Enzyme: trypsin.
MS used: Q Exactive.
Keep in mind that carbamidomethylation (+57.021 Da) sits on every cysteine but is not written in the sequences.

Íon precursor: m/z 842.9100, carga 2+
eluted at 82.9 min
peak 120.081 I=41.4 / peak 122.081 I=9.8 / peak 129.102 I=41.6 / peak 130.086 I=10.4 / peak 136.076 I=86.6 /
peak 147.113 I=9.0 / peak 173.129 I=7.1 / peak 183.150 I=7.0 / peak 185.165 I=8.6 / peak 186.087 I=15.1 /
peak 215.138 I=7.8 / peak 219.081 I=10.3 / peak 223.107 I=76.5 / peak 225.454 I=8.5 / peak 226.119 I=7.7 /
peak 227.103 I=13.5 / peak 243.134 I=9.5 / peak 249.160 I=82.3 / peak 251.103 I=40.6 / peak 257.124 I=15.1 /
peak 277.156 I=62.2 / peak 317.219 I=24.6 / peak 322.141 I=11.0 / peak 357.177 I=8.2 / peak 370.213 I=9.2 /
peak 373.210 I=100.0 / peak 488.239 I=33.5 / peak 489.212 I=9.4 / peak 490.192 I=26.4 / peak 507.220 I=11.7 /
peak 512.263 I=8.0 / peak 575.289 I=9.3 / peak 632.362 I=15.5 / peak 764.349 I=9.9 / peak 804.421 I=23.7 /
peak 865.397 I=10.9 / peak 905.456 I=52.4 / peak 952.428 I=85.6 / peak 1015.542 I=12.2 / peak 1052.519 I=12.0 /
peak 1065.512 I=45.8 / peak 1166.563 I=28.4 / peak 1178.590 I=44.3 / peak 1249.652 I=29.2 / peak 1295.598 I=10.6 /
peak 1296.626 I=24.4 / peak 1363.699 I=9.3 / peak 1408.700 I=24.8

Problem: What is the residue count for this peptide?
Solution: Length: 15 residues.

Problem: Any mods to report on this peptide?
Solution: No modification to report.

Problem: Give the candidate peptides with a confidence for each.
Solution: SYANALISTFEDPEK
Chance of being right: 99%

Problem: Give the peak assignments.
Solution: 120.081 Imm-F, 129.102 y1-H2O, 130.086 y1-NH3, 136.076 Imm-Y, 147.113 y1, 186.087 int. AN, 223.107 a2, 227.103 int. PE, 251.103 b2, 257.124 int. ANA, 322.141 b3, 370.213 int. ANAL, 373.210 y3, 488.239 y4, 489.212 b5-H2O, 490.192 b5-NH3, 507.220 b5, 764.349 y6, 865.397 y7, 952.428 y8, 1065.512 y9, 1178.590 y10, 1249.652 y11, 1295.598 b12-NH3, 1363.699 y12

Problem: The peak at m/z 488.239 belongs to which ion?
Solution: You are looking at y4 at m/z 488.239, which corresponds to the last 4 residues (DPEK), charge 1+.

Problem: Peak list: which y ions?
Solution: y1, y3, y4, y6, y7, y8, y9, y10, y11 and y12.

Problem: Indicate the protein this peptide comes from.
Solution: Membrane-associated 30 kDa protein, chloroplastic (LOC101257824, A0A3Q7IQI8), residues 83 to 97.

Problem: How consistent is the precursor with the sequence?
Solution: Calculation gives m/z 842.9069, hence an error of +3.7 ppm.